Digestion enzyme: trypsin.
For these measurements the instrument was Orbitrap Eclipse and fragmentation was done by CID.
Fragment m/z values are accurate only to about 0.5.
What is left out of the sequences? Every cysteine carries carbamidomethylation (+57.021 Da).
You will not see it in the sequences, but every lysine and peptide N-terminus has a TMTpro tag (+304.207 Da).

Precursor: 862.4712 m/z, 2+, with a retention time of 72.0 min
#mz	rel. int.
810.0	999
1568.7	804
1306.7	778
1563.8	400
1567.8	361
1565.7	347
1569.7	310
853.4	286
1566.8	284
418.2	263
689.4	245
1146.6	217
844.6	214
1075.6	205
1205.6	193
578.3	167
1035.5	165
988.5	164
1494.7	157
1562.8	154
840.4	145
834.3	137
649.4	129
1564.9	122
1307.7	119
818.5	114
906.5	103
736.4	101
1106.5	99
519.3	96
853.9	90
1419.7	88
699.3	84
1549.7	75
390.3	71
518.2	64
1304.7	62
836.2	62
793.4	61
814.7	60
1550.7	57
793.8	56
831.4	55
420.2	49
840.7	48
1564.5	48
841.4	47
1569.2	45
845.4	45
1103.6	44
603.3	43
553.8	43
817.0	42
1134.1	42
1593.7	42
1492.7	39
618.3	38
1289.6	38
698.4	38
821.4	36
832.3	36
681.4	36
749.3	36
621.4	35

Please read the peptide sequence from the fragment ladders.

The neutral mass calculated from the precursor m/z 862.4712 and charge 2+ is 1722.928 Da.

y series from the C-terminal end, starting value H2O + H+ (19.018):
y(n) 519.3: +500.3 = a gap, left open
y(n) 618.3: +99.0 = V
y(n) 689.4: +71.1 = A
y(n) 818.5: +129.1 = E
y(n) 988.5: +170.0 = a gap, perhaps A + V, or G + L/I
y(n) 1075.6: +87.1 = S
y(n) 1146.6: +71.0 = A
y(n) 1306.7: +160.1 = C(+57.02)
Interval from the last y ion to the full peptide (MH+): 417.2 = L/I with the terminal +304.21

Take a proton (1.007) as the start and read the b series from the N-terminus:
b2 578.3: +577.3 = a gap, perhaps C(+57.02) + L/I, or S + W, after taking off the terminal +304.21
b3 649.4: +71.1 = A
b4 736.4: +87.0 = S
b5 793.4: +57.0 = G
b6 906.5: +113.1 = L/I
b7 1035.5: +129.0 = E
b8 1106.5: +71.0 = A
b9 1205.6: +99.1 = V
b(n) 1549.7: +344.1 = a gap, left open
Step from the final b ion to the whole peptide (MH+ - H2O): 156.2 = R

Reading, N- to C-terminus: LCASGLEAV[gap 344.1]R (unresolved stretches are given as masses). Read L as L or I.

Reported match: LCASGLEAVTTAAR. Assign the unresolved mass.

344.1 Da is TTAA, whose residues add up to 344.170.
Calculated mass 1722.926 Da; observed 1722.928 Da.

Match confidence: high
Annotated peaks: a1 = 390.3; y4 or b1 = 418.2; y5 = 519.3; b2 = 578.3; y6 = 618.3; a3 = 621.4; b3 = 649.4; y7 = 689.4; b4 = 736.4; b5 = 793.4; y8 = 818.5; parent-H2O^2 = 853.4; b6 = 906.5; y10 = 988.5; b7 = 1035.5; y11 = 1075.6; b8 = 1106.5; y12 = 1146.6; b9 = 1205.6; y13-NH3 = 1289.6; y13 = 1306.7; y13+i = 1307.7; b13 = 1549.7; b13+i = 1550.7